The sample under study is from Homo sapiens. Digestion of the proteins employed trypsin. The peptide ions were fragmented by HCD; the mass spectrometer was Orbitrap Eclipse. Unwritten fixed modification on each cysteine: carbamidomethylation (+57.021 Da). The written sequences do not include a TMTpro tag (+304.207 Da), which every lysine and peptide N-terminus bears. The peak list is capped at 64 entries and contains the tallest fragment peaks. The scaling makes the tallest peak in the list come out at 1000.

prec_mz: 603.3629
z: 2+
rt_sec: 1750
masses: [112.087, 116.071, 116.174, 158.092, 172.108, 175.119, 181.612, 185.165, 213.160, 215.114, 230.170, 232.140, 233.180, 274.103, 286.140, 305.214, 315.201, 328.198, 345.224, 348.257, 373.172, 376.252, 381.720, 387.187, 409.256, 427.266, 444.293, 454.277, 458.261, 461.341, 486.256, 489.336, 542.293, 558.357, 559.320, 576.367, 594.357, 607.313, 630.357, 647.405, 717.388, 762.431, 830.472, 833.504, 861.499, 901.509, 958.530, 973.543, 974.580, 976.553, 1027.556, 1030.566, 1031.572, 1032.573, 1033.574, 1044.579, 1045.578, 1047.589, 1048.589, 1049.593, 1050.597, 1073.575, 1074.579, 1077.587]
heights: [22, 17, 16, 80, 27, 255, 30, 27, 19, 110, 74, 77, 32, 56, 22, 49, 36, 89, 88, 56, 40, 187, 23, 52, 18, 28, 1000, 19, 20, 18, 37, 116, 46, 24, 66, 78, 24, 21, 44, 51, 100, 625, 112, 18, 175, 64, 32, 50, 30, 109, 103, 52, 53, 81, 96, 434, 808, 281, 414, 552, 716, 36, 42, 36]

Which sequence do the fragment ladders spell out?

Precursor at m/z 603.3629 and 2+, hence neutral mass 1204.711 Da.

y series, read from the C-terminus, beginning at water plus a proton (19.018):
y1 175.119: +156.101 = R
y2 232.140: +57.021 = G
y3 345.224: +113.084 = L/I
y4 444.293: +99.069 = V
y5 559.320: +115.027 = D
y6 630.357: +71.037 = A
y7 717.388: +87.031 = S
y8 830.472: +113.084 = L/I
Taking the last y ion from MH+ leaves 375.25 = A with the terminal +304.21

The b ions, taken from the N-terminus, build up from a proton (1.007):
b1 376.252: +375.245 = A with the terminal +304.21
b2 489.336: +113.084 = L/I
b3 576.367: +87.031 = S
b4 647.405: +71.038 = A
b5 762.431: +115.026 = D
b6 861.499: +99.068 = V
b7 974.580: +113.081 = L/I
From: last b ion; to: whole peptide (MH+ - H2O); difference: 213.13 = a gap, perhaps G + R, or N + V

Assigned peptide ALSADVLGR, theoretical mass 1204.710 Da. Note that the steps do not separate L from I.

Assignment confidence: 99%
Peaks accounted for: immonium R-NH3 = 112.087 | y1-NH3 = 158.092 | y1 = 175.119 | int. VL-CO = 185.165 | int. VL = 213.160 | y2-NH3 = 215.114 | y2 = 232.140 | int. SAD = 274.103 | int. ADV = 286.140 | intact tag = 305.214 | y3-NH3 = 328.198 | y3 = 345.224 | a1 = 348.257 | int. SADV = 373.172 | b1 = 376.252 | int. LSAD = 387.187 | y4-NH3 = 427.266 | y4 = 444.293 | a2 = 461.341 | b2 = 489.336 | y5-NH3 = 542.293 | b3-H2O = 558.357 | y5 = 559.320 | b3 = 576.367 | prec-H2O^2 = 594.357 | y6 = 630.357 | b4 = 647.405 | y7 = 717.388 | b5 = 762.431 | y8 = 830.472 | a6 = 833.504 | b6 = 861.499 | b7 = 974.580